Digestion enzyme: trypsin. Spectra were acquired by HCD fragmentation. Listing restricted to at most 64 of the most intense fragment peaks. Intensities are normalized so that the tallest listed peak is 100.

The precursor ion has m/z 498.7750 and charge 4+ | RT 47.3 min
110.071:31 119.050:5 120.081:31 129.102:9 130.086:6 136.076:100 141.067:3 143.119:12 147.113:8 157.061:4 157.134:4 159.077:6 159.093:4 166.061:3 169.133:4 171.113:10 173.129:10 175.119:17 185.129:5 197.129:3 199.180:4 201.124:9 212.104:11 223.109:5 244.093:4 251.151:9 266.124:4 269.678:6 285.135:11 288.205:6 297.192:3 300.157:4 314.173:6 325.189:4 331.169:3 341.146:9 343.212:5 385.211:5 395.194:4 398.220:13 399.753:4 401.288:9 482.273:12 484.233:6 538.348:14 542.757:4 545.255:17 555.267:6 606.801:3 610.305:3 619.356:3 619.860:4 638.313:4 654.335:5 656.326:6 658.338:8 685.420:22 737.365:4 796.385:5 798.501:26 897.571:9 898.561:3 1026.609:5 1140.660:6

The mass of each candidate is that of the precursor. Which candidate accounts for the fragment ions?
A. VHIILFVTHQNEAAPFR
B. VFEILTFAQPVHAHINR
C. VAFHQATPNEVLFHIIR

Option: C; peptide: VAFHQATPNEVLFHIIR. Ion matches (b and y): 1 for A, 1 for B and 15 for C.

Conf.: 0.99
Matched peaks:
  110.07 immonium H
  120.08 immonium F
  143.12 a2
  171.11 b2
  175.12 y1
  269.68 y4^2
  288.21 y2
  341.15 internal PNE
  343.21 y5^2
  398.22 internal LFH
  399.75 y6^2
  401.29 y3
  484.23 internal AFHQ
  538.35 y4
  619.36 y10^2
  619.86 y10^2 isotope
  654.34 b6
  685.42 y5
  798.50 y6
  897.57 y7
  1026.61 y8
  1140.66 y9